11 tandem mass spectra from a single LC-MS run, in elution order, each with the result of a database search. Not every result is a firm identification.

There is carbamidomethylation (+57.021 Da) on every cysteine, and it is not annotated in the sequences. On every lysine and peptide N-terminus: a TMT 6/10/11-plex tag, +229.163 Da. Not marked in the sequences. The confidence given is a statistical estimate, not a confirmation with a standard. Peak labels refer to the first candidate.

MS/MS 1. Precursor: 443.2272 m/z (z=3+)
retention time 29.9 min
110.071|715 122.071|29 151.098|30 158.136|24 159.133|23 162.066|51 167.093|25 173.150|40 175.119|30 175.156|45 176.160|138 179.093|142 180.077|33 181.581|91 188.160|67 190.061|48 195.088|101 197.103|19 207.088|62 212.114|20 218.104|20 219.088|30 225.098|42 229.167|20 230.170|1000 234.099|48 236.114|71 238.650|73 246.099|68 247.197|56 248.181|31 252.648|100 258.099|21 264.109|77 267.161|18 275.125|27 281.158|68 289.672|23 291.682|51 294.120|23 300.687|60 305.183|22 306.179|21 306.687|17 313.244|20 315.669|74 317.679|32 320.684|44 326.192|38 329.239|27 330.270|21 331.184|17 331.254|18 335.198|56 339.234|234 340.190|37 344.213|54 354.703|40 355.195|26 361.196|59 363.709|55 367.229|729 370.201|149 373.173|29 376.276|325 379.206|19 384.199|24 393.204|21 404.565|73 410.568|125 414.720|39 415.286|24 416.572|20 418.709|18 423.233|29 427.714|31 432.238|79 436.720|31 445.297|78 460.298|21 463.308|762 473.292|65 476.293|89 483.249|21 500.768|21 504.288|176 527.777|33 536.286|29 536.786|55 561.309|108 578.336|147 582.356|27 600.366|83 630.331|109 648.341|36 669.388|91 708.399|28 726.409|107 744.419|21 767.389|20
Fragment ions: 230.170 tag ion, 463.308 y2, 367.229 b1, 110.071 imm(H), 376.276 y1, 339.234 a1, 504.288 b2, 410.568 precursor-H3PO4+++, 630.331 b4-H3PO4, 561.309 b3, 726.409 y5-H3PO4, 195.088 internal-HG, 252.648 b2++, 669.388 y4-H3PO4, 476.293 a2, 600.366 y3, 432.238 y6-H3PO4++, 445.297 y2-H2O, 315.669 b4-H3PO4++, 281.158 b3++, 207.088 internal-HS-H2O, 300.687 y3++, 335.198 y4-H3PO4++, 363.709 y5-H3PO4++, 291.682 y3-H2O++, 225.098 internal-HS, 427.714 b6-H3PO4++, 582.356 y3-H2O, 167.093 internal-HG-CO, 384.199 b5-H3PO4++, 767.389 b5-H3PO4, 197.103 internal-HS-CO
Peptide: HHGS[Phospho]HSK
Certainty: firm
Monoisotopic mass: 1326.6600 Da; Bonds covered: 6 of 6; Stretches of unproven order: none

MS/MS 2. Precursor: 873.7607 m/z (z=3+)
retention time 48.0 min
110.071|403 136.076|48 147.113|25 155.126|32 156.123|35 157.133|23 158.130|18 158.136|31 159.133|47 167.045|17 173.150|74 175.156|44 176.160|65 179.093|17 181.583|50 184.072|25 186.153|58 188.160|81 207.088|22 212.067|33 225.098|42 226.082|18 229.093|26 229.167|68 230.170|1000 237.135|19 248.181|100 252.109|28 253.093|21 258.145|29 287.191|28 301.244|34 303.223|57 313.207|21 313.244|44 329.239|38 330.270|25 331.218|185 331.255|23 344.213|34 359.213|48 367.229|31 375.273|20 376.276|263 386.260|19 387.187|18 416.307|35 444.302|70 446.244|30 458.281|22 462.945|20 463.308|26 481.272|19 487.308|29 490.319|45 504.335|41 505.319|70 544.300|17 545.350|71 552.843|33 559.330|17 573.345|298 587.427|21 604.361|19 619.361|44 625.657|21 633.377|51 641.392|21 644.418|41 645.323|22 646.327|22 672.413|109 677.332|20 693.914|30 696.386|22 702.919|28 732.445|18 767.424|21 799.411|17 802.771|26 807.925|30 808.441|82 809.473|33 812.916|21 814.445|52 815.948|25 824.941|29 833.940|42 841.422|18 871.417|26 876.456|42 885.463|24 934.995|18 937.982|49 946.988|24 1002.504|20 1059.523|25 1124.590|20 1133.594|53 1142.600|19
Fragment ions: 230.170 tag ion, 110.071 imm(H), 573.345 b3, 376.276 y1, 331.218 b1, 672.413 b4, 545.350 a3, 505.319 y2, 444.302 b2, 303.223 a1, 633.377 y3, 644.418 a4, 416.307 a2, 809.473 b5, 552.843 y5++, 487.308 y2-H2O
Peptide: TIEVHS[Phospho]NS[Phospho]EENKQEK
Certainty: firm
Monoisotopic mass: 2618.2599 Da; Bonds covered: 9 of 14; Stretches of unproven order: S6-E10, N11-K12

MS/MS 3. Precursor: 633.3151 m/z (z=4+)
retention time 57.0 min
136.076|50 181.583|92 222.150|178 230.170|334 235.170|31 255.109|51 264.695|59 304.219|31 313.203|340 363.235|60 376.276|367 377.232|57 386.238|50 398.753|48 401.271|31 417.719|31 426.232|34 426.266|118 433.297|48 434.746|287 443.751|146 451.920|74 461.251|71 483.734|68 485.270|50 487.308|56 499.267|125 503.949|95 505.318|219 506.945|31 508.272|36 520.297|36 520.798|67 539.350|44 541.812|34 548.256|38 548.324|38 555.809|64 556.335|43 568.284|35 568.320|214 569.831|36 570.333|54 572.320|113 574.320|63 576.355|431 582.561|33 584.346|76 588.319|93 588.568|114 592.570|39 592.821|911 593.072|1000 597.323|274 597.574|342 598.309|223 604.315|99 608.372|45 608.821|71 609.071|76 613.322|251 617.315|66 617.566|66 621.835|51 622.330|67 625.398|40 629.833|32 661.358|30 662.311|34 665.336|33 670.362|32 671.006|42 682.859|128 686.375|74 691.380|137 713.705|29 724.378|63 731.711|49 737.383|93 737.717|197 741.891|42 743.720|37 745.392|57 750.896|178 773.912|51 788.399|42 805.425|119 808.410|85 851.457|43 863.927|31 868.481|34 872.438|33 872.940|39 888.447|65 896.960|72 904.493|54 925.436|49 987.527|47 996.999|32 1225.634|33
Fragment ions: 576.355 y3, 376.276 y1, 313.203 b4-H3PO4++, 230.170 tag ion, 434.746 b6-H3PO4++, 613.322 b9-H3PO4++, 505.318 y2, 222.150 b2++, 691.380 y4, 499.267 b7-H3PO4++, 805.425 y5, 426.266 b2-NH3, 572.320 y8-CH4SO++, 604.315 y8++, 609.071 precursor-H3PO4++++ isotope, 608.821 precursor-H3PO4++++, 483.734 b6++, 617.566 precursor-CH4SO++++ isotope, 617.315 precursor-CH4SO++++, 555.809 b8-H3PO4++, 377.232 b5-H3PO4++, 487.308 y2-H2O, 904.493 y6, 987.527 y7-CH4SO, 539.350 b3-NH3, 788.399 y5-NH3, 625.398 b4-H3PO4, 548.256 b7++, 868.481 b6-H3PO4, 662.311 b9++, 1225.634 b9-H3PO4
Peptide: GRLS[Phospho]QDEIDRM[Oxidation]VNDAEK
Certainty: firm
Monoisotopic mass: 2529.2300 Da; Bonds covered: 10 of 16; Stretches of unproven order: G1-R2, L3-D6, I8-D9, R10-M11

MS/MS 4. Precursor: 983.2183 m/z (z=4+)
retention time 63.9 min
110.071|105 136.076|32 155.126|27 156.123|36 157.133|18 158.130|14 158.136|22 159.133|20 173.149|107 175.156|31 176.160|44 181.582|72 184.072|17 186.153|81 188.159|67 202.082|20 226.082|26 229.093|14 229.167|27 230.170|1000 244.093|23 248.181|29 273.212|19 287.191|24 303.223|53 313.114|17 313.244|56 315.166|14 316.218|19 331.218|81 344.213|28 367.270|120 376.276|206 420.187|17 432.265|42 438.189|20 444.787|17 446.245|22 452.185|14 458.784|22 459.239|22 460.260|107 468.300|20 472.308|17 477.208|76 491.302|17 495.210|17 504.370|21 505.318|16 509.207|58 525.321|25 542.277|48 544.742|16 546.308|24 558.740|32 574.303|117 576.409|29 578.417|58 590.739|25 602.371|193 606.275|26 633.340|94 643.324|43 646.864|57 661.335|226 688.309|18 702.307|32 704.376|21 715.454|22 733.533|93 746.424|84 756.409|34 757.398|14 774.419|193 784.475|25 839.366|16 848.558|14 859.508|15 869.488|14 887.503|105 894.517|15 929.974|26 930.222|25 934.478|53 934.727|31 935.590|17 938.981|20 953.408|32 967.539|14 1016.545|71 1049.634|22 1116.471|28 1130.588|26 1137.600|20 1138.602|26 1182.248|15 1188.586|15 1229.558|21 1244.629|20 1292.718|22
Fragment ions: 230.170 tag ion, 661.335 b4, 376.276 y1, 774.419 b5, 367.270 y2++, 574.303 b3, 460.260 b2, 887.503 b6, 633.340 a4, 733.533 y2, 746.424 a5, 331.218 b1, 1016.545 b7, 646.864 y7++, 303.223 a1, 643.324 b4-H2O, 432.265 a2, 756.409 b5-H2O, 1130.588 b8, 525.321 y5++, 546.308 a3, 1292.718 y7, 1049.634 y5, 704.376 y8++, 1244.629 b9, 468.300 y4++, 935.590 y4, 859.508 a6, 315.166 internal-NSL, 869.488 b6-H2O, 757.398 b5-NH3, 848.558 y3
Peptide: TENSLLENNS[Phospho]NENKS[Phospho]ETDNENSDKK
Certainty: tentative
Close rivals: TENSLLENNS[Phospho]NENKSET[Phospho]DNENSDKK (speculative); TENSLLENNSNENKS[Phospho]ET[Phospho]DNENSDKK (speculative)

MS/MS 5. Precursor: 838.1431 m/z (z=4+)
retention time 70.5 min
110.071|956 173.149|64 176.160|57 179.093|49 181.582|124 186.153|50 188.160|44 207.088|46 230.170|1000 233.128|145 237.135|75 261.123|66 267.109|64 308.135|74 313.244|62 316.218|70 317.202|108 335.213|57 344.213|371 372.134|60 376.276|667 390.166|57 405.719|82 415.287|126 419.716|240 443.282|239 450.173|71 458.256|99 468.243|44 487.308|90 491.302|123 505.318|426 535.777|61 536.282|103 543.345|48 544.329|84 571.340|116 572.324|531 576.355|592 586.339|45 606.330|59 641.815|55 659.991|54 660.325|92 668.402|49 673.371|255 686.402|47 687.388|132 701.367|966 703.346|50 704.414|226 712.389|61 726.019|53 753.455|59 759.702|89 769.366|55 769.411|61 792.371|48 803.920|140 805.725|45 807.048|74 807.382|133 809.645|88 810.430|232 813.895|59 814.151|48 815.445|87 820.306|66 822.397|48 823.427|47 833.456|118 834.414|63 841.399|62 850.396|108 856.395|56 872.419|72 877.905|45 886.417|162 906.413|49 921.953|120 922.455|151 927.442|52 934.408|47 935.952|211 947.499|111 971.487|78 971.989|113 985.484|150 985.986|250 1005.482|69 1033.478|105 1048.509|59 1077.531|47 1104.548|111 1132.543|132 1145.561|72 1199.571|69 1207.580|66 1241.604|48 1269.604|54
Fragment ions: 230.170 tag ion, 701.367 b4, 110.071 imm(H), 376.276 y1, 576.355 y3, 572.324 b3, 505.318 y2, 344.213 b1, 673.371 a4, 985.986 b14++ isotope, 419.716 b5++, 443.282 b2, 704.414 y4, 935.952 b13++, 886.417 b12++, 985.484 b14++, 233.128 internal-PY-CO, 687.388 y4-NH3, 415.287 a2, 833.456 y5, 947.499 y6, 487.308 y2-H2O, 815.445 y5-H2O, 544.329 a3, 237.135 internal-VH, 1145.561 y8-H3PO4, 316.218 a1, 1207.580 y18-H3PO4++, 261.123 internal-PY, 267.109 internal-EH, 390.166 internal-PYE, 641.815 y9-H3PO4++, 927.442 b13-NH3++, 686.402 y4-H2O, 1077.531 y16-H3PO4++, 877.905 b12-NH3++, 468.243 b6++
Peptide: NVEEHPYECVREVVHS[Phospho]ENEQAEK
Certainty: firm
Monoisotopic mass: 3348.5488 Da; Bonds covered: 15 of 22; Stretches of unproven order: Y7-E12, H15-E17

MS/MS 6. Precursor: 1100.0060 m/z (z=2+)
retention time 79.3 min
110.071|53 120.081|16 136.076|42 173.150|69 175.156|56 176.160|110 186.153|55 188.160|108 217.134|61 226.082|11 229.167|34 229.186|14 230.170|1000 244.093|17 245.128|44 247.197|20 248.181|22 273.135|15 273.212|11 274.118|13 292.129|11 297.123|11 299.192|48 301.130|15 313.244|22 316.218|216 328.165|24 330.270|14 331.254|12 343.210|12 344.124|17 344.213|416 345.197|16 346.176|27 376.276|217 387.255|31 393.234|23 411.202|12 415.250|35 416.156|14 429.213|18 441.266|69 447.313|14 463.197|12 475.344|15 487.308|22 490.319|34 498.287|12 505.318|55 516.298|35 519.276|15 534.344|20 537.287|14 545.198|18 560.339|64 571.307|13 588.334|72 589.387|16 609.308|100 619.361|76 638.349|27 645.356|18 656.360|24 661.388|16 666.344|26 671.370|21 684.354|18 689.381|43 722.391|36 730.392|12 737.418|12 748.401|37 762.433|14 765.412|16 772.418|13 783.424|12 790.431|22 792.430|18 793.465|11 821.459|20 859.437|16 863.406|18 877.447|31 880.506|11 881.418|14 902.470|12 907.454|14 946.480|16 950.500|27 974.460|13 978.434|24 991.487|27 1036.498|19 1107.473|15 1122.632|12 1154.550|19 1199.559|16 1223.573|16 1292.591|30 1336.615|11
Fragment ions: 230.170 tag ion, 376.276 y1, 110.071 imm(H), 136.076 imm(Y), 666.344 b4-H3PO4, 534.344 y3, 1036.498 y7, 792.430 y5, 765.412 b5-H3PO4, 120.081 imm(F), 1199.559 y8, 519.276 b3-H3PO4, 907.454 y6, 447.313 y2, 902.470 b6-H3PO4, 1336.615 y9
Peptide: S[Phospho]YGFVHYEDEESAK
Certainty: good
Monoisotopic mass: 2197.9975 Da; Bonds covered: 8 of 13; Stretches of unproven order: S1-V5

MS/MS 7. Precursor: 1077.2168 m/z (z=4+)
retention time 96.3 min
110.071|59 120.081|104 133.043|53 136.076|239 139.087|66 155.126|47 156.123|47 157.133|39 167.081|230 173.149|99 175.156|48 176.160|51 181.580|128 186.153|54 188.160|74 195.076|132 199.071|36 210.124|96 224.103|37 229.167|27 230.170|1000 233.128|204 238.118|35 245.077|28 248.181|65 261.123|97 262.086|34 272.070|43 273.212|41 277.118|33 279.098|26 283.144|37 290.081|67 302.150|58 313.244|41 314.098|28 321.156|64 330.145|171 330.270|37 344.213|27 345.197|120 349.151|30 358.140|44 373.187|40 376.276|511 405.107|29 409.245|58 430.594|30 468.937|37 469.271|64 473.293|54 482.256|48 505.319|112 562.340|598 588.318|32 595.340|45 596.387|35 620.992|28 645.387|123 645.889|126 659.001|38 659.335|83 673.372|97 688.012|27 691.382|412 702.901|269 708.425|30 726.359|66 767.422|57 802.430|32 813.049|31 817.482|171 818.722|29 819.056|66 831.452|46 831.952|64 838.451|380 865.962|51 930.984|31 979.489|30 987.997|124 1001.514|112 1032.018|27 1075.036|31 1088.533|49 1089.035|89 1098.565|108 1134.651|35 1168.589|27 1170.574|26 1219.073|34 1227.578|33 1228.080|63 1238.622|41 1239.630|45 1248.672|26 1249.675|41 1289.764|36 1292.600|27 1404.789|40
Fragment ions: 230.170 tag ion, 562.340 y3, 376.276 y1, 691.382 y4, 838.451 y5, 702.901 b6++, 136.076 imm(Y), 233.128 internal-PY-CO, 817.482 b3, 645.889 b5++ isotope, 987.997 b11-H3PO4++, 645.387 b5++, 345.197 b1, 505.319 y2, 1001.514 y6, 1098.565 y7, 120.081 imm(F), 673.372 y4-H2O, 261.123 internal-PY, 1089.035 b13-H3PO4++ isotope, 290.081 internal-EC, 831.952 b8++ isotope, 1228.080 b15-H3PO4++ isotope, 409.245 b3++, 767.422 b7++, 473.293 internal-KD, 133.043 imm(C(cam)), 865.962 b9-H3PO4++, 1088.533 b13-H3PO4++, 831.452 b8++, 1239.630 y9-H3PO4 isotope, 272.070 internal-EC-H2O, 1238.622 y9-H3PO4, 1404.789 b6, 468.937 b6+++, 1289.764 b5, 262.086 internal-EC-CO, 277.118 internal-FE, 1227.578 b15-H3PO4++, 588.318 internal-DKD, 430.594 b5+++, 405.107 internal-DEC, 245.077 internal-DE, 279.098 internal-YD
Peptide: DKDKDDEQS[Phospho]EDSNYDECEAS[Phospho]PYFEGEK
Certainty: good
Monoisotopic mass: 4304.8317 Da; Bonds covered: 13 of 26; Stretches of unproven order: K2-D3, K4-D5, S9-S20

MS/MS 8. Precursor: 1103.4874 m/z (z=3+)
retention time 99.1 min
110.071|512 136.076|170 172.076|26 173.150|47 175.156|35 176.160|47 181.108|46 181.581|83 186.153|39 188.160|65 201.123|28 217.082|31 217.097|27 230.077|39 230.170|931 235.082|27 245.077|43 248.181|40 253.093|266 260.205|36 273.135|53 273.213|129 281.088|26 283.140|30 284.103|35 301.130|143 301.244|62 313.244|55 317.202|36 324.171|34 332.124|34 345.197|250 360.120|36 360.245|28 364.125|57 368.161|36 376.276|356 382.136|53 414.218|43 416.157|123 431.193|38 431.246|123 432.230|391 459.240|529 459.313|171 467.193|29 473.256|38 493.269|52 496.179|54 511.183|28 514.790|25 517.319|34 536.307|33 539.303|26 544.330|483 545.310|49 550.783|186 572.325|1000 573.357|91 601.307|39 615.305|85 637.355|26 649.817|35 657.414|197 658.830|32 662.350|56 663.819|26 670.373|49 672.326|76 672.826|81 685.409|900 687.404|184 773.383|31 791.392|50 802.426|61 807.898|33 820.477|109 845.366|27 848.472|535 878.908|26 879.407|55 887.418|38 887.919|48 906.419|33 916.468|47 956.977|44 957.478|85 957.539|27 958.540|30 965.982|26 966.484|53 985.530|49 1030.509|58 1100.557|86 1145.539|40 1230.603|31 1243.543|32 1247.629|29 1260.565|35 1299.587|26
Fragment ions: 572.325 b3, 230.170 tag ion, 685.409 b4, 848.472 b5, 459.240 b2, 110.071 imm(H), 544.330 a3, 376.276 y1, 253.093 internal-HD, 345.197 b1, 657.414 a4, 550.783 b7++, 687.404 y4-CH4SO, 459.313 y2-CH4SO, 136.076 imm(Y), 301.130 internal-YH, 416.157 internal-YHD, 431.246 a2, 820.477 a5, 573.357 y3-CH4SO, 1100.557 b7, 615.305 b8++, 672.826 b9++ isotope, 672.326 b9++, 802.426 y5-CH4SO, 1030.509 y7-CH4SO, 364.125 internal-HDE-H2O, 496.179 internal-HDEN, 382.136 internal-HDE, 273.135 internal-YH-CO, 493.269 b6++, 985.530 b6, 887.919 b13-H3PO4++ isotope, 916.468 y6-CH4SO, 245.077 internal-DE, 1145.539 y8-CH4SO, 230.077 internal-DN, 887.418 b13-H3PO4++, 317.202 a1, 1260.565 y9-CH4SO, 217.082 internal-DE-CO, 958.540 a6 isotope, 957.539 a6, 663.819 b9-NH3++, 637.355 y3
Peptide: DNLIYHDENVS[Phospho]FDIDDNNDNNM[Oxidation]K
Certainty: firm
Monoisotopic mass: 3307.4382 Da; Bonds covered: 11 of 22; Stretches of unproven order: V10-N20, N21-M22

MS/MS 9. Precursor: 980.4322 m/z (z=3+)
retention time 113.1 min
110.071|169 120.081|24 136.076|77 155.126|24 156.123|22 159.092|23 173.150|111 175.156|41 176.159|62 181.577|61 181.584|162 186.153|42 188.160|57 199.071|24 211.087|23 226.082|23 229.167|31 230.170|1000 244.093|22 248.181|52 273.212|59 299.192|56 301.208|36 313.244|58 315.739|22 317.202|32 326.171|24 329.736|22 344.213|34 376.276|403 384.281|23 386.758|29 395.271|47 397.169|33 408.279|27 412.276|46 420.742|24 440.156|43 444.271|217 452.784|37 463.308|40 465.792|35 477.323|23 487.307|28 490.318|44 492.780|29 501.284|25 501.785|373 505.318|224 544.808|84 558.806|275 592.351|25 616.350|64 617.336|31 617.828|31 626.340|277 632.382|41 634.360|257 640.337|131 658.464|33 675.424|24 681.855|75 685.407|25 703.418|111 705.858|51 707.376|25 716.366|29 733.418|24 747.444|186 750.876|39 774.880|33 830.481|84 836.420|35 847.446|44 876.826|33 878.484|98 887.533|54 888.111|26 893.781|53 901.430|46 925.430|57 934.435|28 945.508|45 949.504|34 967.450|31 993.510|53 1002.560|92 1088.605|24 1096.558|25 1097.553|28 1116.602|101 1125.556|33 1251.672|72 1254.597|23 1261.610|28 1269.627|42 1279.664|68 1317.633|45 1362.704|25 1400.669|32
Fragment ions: 230.170 tag ion, 376.276 y1, 501.785 b5++, 558.806 b6++, 634.360 y3, 505.318 y2, 444.271 b4++, 747.444 y4, 640.337 b7++, 1116.602 b6, 878.484 y5, 1002.560 b5, 136.076 imm(Y), 1251.672 a7, 1279.664 b7, 616.350 y3-H2O, 273.212 a1, 887.533 b4, 993.510 y6, 301.208 b1, 658.464 b2, 617.336 y3-NH3, 386.758 b3++, 492.780 b5-H2O++, 487.307 y2-H2O, 1362.704 b8-CH4SO, 1088.605 a6, 159.092 imm(W), 329.736 b2++
Peptide: AKNDDNYM[Oxidation]S[Phospho]S[Phospho]WDMLEEK
Certainty: good
Close rivals: AKNDDNYMS[Phospho]S[Phospho]W[Oxidation]DMLEEK (speculative)
Monoisotopic mass: 2938.2776 Da; Bonds covered: 13 of 16; Stretches of unproven order: M8-W11

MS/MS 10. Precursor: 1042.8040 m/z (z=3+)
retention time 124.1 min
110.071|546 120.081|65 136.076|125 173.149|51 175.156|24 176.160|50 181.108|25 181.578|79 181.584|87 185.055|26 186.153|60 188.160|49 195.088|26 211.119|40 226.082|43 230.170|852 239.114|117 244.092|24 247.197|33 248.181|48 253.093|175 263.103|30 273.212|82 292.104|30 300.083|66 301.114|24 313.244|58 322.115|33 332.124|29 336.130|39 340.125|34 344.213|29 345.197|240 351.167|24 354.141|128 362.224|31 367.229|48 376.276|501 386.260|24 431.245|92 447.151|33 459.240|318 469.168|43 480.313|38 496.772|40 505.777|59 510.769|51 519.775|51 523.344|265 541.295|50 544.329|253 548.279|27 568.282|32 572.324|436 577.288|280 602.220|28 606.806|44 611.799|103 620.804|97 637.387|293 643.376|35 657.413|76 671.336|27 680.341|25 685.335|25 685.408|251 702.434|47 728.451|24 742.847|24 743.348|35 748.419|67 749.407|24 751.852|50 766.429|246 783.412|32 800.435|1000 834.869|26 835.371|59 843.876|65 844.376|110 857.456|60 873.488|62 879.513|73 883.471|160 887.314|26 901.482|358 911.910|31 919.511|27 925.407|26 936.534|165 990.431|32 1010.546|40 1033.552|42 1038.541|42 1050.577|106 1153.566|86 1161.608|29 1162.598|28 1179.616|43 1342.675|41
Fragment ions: 800.435 b5, 230.170 tag ion, 110.071 imm(H), 376.276 y1, 572.324 b3, 901.482 b6, 459.240 b2, 637.387 y3, 577.288 b8++, 523.344 y2, 544.329 a3, 685.408 b4, 766.429 y4, 345.197 b1, 253.093 internal-HD, 936.534 y6, 883.471 b6-H2O, 354.141 internal-DTH, 136.076 imm(Y), 239.114 internal-TH, 844.376 b13-H3PO4++ isotope, 1050.577 y7, 611.799 b9-H3PO4++, 431.245 a2, 1153.566 b8, 657.413 a4, 879.513 y5, 748.419 y4-H2O, 843.876 b13-H3PO4++, 120.081 imm(F), 873.488 a6, 510.769 b7-H2O++, 519.775 b7++, 226.082 internal-EN-H2O, 1179.616 y8, 469.168 internal-DTHD, 1038.541 b7, 1033.552 y7-NH3, 1342.675 y9, 1010.546 a7, 211.119 internal-TH-CO, 336.130 internal-DTH-H2O, 743.348 b11-H3PO4++ isotope, 783.412 b5-NH3, 568.282 b8-H2O++, 263.103 internal-FD, 1161.608 y8-H2O, 1162.598 y8-NH3, 919.511 y6-NH3, 925.407 b14-H3PO4++, 685.335 b10-H3PO4++, 742.847 b11-H3PO4++, 749.407 y4-NH3, 244.092 internal-EN, 301.114 internal-ENG
Peptide: DNLLDTHDS[Phospho]FDSDYENGLENFK
Certainty: fair
Close rivals: DNLLDTHDSFDS[Phospho]DYENGLENFK (speculative)

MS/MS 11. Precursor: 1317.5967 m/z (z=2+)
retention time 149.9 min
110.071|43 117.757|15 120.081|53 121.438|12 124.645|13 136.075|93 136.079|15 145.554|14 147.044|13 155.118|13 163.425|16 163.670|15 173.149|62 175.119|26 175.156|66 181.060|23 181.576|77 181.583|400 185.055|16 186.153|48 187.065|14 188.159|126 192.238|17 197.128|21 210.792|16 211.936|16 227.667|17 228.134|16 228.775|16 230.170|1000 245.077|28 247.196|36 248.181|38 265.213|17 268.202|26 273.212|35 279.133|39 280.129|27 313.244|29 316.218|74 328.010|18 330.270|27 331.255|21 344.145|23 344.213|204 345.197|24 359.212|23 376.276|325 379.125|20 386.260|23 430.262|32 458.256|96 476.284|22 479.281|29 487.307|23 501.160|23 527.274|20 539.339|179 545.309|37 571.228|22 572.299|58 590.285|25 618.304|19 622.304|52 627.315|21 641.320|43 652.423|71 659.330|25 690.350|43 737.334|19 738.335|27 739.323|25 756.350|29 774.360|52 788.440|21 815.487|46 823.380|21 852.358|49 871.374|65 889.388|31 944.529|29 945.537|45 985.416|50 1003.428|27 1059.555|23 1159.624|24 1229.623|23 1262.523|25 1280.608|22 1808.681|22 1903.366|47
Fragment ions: 230.170 tag ion, 376.276 y1, 344.213 b1, 539.339 y2, 458.256 b2, 136.075 imm(Y), 316.218 a1, 652.423 y3, 871.374 b6-H3PO4, 572.299 b3, 985.416 b7-H3PO4, 815.487 y4, 641.320 b4-H3PO4, 430.262 a2, 756.350 b5-H3PO4, 944.529 y5, 344.145 internal-VDE, 1059.555 y6
Peptide: NNNS[Phospho]DDNIS[Phospho]IVDEYIYK
Certainty: firm
Monoisotopic mass: 2633.1705 Da; Bonds covered: 9 of 16; Stretches of unproven order: S4-V11

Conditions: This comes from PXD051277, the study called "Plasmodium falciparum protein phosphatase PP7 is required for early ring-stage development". Organism of origin: Plasmodium falciparum 3D7. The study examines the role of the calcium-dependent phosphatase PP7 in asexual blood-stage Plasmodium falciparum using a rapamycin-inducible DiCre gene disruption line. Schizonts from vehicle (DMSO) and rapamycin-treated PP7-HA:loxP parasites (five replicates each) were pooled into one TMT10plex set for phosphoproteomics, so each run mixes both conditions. Recorded for this sample: strain: 3D7 DiCre PP7-HA:loxP; material: schizonts (saponin-lysed parasite pellet); medium: RPMI 1640 with Albumax II in human erythrocytes; extract: SMOAC phosphopeptide enrichment, basic reversed-phase fractionation; tmt channels: vehicle (DMSO) vs rapamycin-induced PP7 disruption, 5 each; fraction: fraction 4. The protease used was trypsin. Spectra from Orbitrap Eclipse, fragmentation method HCD.